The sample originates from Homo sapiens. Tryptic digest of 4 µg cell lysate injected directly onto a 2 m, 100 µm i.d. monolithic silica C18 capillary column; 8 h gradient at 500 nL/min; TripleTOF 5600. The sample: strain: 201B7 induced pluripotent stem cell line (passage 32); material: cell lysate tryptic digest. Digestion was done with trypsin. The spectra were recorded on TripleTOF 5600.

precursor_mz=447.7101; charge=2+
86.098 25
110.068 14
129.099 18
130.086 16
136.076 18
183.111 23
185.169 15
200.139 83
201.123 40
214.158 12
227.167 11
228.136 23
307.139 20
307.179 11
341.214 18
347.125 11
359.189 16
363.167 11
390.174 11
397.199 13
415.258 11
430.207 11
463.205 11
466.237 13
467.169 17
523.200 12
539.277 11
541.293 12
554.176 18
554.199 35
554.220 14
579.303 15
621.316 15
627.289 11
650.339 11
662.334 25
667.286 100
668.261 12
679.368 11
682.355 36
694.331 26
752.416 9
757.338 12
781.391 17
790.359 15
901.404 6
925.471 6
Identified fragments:
130.09 → y1-NH3
200.14 → a2
228.14 → b2
307.14 → y2
341.21 → b3
467.17 → y3
554.20 → y4
667.29 → y5
Best candidate: NLLSC(+57.02)C(+57.02)K [low, 45%]; or NILSC(+57.02)C(+57.02)K [low, 45%]
I/L variants: identical fragment masses.
Precursor neutral mass: 893.406 Da